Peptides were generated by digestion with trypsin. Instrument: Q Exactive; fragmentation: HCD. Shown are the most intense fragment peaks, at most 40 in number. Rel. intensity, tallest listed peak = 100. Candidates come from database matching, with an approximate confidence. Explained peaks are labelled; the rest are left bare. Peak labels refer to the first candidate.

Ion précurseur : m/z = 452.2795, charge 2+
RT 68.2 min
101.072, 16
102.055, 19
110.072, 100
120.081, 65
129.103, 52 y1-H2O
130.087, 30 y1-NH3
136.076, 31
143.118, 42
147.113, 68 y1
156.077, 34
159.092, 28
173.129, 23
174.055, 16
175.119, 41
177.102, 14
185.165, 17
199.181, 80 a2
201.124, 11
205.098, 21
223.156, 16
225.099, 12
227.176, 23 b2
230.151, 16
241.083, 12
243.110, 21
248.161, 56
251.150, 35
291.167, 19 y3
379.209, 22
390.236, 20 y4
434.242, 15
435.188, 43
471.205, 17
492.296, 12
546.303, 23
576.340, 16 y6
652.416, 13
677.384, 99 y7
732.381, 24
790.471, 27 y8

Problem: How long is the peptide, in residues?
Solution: Length: 9 residues.

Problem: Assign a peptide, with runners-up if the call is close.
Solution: ILTSVVGSK
Probability correct: 95%

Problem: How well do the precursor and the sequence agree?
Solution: A theoretical m/z of 452.2791 puts the error at +0.8 ppm.